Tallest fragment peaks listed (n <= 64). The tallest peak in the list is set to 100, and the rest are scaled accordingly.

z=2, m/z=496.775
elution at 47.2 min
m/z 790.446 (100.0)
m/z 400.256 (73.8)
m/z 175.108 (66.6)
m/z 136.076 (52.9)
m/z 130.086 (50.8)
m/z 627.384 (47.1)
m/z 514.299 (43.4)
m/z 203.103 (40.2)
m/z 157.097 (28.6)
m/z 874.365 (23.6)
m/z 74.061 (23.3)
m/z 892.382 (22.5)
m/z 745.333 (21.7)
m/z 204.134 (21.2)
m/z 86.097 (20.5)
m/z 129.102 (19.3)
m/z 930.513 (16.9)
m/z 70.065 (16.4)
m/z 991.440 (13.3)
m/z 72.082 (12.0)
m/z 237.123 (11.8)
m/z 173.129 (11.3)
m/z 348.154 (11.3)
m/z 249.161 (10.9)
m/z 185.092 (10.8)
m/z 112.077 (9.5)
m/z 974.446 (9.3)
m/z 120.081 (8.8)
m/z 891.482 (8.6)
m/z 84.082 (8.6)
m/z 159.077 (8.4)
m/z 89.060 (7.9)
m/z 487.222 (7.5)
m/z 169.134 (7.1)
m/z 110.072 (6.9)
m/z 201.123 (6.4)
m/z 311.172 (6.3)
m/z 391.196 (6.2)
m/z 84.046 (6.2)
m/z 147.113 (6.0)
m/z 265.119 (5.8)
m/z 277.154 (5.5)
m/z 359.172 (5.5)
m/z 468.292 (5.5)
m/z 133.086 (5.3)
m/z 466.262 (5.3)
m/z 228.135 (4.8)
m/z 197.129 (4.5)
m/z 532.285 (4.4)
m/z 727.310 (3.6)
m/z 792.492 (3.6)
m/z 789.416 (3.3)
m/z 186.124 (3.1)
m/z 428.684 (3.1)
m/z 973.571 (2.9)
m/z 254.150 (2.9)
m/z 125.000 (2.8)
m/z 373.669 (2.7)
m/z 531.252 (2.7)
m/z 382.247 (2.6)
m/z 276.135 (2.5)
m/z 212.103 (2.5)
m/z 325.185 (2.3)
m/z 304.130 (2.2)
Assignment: TTYLNPVGK (prob. 0.99)
PTMs: none
Elemental formula: C45H73N11O14
Intensity explained: 75%
Bond coverage: 6 of 8
Organism: Homo sapiens
Order taken from the database: P6-V7
Ion assignments:
147.113  y1
204.134  y2
400.256  y4
514.299  y5
627.384  y6
790.446  y7
203.103  b2
789.416  b7
129.102  y1-H2O
130.086  y1-NH3
186.124  y2-H2O
382.247  y4-H2O
185.092  b2-H2O
348.154  b3-H2O
74.061  a1
175.108  a2
157.097  int(VG)
169.134  int(PV-CO)
197.129  int(PV)
212.103  int(NP)
228.135  int(LN)
237.123  int(TY-CO)
249.161  int(YL-CO)
254.150  int(PVG)
265.119  int(TY)
277.154  int(YL)
311.172  int(NPV)
325.185  int(LNP)
391.196  int(YLN)
70.065  imm. P
72.082  imm. V
84.082  imm. K-NH3
86.097  imm. L/I
136.076  imm. Y

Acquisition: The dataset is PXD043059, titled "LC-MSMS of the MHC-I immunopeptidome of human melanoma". The sample comes from Homo sapiens. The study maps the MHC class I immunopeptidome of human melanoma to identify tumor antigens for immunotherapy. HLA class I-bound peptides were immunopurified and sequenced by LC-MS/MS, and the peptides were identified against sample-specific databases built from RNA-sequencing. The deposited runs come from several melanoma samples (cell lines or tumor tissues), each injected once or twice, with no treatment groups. Conditions of this sample: extract: MHC class I immunoprecipitated peptides. No enzymatic digestion preceded the measurement of these peptides. Source instrument: orbitrap.